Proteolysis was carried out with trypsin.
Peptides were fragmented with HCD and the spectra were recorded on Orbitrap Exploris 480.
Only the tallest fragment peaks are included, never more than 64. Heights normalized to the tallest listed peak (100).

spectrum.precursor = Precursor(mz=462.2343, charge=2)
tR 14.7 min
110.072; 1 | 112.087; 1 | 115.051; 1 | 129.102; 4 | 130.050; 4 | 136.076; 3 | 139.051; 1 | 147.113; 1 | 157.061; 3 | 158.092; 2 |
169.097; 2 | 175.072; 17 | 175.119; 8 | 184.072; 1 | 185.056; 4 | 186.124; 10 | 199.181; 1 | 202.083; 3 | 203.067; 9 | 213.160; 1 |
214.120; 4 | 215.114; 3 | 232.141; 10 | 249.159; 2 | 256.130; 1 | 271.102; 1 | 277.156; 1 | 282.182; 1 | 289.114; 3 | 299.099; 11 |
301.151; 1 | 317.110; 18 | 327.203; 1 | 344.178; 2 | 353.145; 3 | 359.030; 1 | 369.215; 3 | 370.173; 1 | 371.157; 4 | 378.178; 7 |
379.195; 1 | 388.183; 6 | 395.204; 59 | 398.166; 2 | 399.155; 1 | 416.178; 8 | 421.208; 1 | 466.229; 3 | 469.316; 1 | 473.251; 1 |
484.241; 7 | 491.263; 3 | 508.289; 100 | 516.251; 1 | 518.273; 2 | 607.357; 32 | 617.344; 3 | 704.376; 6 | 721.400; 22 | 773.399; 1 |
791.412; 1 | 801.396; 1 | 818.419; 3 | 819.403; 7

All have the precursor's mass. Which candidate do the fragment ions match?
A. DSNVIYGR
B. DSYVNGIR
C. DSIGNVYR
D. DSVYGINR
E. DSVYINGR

DSNVIYGR, listed as A. Per candidate, the matched b and y ions number 9 for A, 3 for B, 3 for C, 3 for D and 4 for E.

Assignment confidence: firm
Peak assignments:
ion	m/z
y1 +R	175.119
y2 +G	232.141
y3 +Y	395.204
y4 +I	508.289
y5 +V	607.357
y6 +N	721.400
b2 +DS	203.067
b3 +N	317.110
b4 +V	416.178
y1-NH3	158.092
y2-NH3	215.114
y3-NH3	378.178
y4-NH3	491.263
y6-NH3	704.376
y7-NH3	791.412
b2-H2O	185.056
b3-H2O	299.099
b4-H2O	398.166
b4-NH3	399.155
a2	175.072
a3	289.114
a4	388.183
internal-SN-H2O	184.072
internal-NV-CO	186.124
internal-SN	202.083
internal-VI	213.160
internal-NV	214.120
internal-IY-CO	249.159
internal-IY	277.156
internal-SNV	301.151
internal-NVI	327.203
R-NH3 immonium	112.087
Y immonium	136.076